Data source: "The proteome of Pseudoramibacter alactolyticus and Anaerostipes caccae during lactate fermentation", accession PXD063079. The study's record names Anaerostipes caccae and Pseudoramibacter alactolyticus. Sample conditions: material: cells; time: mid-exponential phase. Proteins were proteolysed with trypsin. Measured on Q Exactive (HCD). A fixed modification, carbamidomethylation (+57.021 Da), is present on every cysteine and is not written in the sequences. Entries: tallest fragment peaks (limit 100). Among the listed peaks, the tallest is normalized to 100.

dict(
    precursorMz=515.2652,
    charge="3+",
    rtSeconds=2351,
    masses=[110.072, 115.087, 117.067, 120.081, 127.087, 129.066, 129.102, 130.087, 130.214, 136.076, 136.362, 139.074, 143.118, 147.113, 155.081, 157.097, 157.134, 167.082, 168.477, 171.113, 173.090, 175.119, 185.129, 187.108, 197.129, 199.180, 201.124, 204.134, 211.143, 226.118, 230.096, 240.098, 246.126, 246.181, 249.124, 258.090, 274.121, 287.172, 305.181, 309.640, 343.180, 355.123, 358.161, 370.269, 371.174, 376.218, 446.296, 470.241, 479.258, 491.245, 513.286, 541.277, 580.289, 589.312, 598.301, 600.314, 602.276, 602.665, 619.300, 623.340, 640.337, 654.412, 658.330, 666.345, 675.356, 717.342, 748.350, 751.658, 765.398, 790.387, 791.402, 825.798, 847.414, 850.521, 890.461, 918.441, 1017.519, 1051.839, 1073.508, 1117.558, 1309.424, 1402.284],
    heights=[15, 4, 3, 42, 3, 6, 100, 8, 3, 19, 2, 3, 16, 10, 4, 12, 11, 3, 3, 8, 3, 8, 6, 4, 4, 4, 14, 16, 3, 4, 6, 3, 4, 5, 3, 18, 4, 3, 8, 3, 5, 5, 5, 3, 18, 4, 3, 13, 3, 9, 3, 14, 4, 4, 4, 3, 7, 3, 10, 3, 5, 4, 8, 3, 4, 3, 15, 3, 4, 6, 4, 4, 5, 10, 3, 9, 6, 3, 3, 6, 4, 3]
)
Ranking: {"GVPCLVAVEQDATGK": "99%"}
Precursor mass error: +1.7 ppm | Bond coverage: 11 of 14 | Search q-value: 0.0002 | Neutral mass: 1542.774 Da | Order not shown by the fragments: G1-V2, P3-L5
Assignments: 129.102 = a2, 130.087 = y1-NH3, 147.113 = y1, 157.097 = b2, 187.108 = y2-NH3, 204.134 = y2, 246.126 = y5++, 287.172 = y3-H2O, 305.181 = y3, 371.174 = int PCL, 376.218 = y4, 470.241 = int VPCL, 491.245 = y5, 541.277 = int PCLVA, 602.276 = y6-NH3, 619.300 = y6, 748.350 = y7, 847.414 = y8, 918.441 = y9, 1017.519 = y10